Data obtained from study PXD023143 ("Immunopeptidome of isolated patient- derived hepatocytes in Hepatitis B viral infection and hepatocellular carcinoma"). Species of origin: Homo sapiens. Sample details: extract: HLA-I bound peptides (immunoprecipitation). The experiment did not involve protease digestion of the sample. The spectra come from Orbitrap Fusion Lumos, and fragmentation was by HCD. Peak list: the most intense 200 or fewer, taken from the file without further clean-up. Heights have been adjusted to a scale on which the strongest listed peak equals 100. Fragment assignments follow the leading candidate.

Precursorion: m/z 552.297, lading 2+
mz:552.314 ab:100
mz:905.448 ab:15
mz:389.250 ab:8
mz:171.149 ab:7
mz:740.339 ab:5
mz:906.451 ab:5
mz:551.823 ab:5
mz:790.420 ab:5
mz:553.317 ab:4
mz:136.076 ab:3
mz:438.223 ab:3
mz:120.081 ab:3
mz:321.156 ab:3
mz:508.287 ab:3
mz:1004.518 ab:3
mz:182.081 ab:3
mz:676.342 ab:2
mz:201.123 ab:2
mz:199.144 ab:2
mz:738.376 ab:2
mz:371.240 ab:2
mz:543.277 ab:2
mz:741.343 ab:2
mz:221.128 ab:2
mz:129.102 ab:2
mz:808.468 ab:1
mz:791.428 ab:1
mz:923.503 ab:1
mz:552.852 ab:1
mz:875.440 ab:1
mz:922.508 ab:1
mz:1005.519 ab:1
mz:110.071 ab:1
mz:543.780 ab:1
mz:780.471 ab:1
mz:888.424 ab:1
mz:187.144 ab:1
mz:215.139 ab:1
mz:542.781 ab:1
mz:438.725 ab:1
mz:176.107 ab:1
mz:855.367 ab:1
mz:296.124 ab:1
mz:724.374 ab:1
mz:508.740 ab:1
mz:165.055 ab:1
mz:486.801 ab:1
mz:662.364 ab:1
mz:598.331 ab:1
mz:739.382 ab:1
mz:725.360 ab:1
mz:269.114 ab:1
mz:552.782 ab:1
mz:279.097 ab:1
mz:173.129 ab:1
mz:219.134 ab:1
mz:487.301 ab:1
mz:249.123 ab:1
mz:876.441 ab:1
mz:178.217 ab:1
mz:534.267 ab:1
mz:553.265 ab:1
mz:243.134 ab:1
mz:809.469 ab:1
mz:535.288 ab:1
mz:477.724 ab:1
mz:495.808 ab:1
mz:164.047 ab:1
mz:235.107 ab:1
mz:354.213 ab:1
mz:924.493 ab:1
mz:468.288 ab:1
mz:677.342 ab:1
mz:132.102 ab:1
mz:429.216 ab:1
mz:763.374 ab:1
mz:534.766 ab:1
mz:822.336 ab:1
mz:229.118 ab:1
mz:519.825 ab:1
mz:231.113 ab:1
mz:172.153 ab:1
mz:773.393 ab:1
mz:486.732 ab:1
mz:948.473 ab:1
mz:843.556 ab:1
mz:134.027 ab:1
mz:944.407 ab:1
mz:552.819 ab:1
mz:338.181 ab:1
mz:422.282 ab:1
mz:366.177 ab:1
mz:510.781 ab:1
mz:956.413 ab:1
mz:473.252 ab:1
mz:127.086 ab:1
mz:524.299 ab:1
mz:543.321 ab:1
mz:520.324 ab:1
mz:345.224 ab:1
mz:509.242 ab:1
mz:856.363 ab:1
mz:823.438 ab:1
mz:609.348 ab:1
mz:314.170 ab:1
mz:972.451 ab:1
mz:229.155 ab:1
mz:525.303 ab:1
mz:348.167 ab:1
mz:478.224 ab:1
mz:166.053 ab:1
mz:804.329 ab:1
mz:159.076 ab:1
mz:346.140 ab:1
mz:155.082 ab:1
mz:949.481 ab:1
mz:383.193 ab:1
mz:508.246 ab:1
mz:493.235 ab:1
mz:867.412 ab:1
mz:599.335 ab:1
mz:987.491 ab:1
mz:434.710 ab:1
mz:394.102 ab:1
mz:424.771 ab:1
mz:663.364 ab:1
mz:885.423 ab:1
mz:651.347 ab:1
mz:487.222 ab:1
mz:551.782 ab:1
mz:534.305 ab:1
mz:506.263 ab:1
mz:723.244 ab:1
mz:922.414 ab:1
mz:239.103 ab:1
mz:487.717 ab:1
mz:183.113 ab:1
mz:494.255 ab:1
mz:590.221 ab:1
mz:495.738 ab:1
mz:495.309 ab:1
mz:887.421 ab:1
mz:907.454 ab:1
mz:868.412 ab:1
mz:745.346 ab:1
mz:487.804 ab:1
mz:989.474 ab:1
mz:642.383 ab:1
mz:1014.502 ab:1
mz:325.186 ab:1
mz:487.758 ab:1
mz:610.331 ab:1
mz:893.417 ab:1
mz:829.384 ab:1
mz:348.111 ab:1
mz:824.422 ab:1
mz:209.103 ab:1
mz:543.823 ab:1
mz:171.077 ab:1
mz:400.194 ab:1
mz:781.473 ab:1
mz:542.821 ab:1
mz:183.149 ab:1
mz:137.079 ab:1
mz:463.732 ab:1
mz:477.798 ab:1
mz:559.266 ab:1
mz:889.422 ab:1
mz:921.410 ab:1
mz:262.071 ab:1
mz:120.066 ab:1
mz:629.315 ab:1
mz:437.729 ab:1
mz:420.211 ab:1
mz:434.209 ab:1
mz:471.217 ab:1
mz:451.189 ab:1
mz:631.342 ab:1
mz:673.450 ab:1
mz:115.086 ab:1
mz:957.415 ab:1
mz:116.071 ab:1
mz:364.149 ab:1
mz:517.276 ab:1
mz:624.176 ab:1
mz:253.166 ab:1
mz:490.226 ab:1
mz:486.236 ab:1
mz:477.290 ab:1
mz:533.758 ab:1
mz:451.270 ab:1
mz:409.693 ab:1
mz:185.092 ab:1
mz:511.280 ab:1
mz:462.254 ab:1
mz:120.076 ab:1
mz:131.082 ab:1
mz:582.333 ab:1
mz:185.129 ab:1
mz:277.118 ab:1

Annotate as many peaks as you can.
  182.081 y1 +Y
  296.124 y2 +N
  506.263 y4 +PI
  662.364 y5 +R
  790.420 y6 +Q
  905.448 y7 +D
  1004.518 y8 +V
  199.144 b2 +VV
  314.170 b3 +D
  598.331 b5 +QR
  808.468 b7 +PI
  922.508 b8 +N
  279.097 y2-17
  773.393 y6-17
  888.424 y7-17
  987.491 y8-17
  171.149 a2
  780.471 a7
  325.186 int(PIN)
  400.194 int(DQR)
  136.076 imm Y
  137.079 imm Y 13C
  172.153 a2 13C
  599.335 b5 13C
  663.364 y5 13C
  781.473 a7 13C
  791.428 y6 13C
  809.469 b7 13C
  889.422 y7-17 13C
  906.451 y7 13C
  907.454 y7 13C2
  923.503 b8 13C
  1005.519 y8 13C

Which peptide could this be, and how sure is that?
{"VVDQRPINY": "almost certain, 99%"}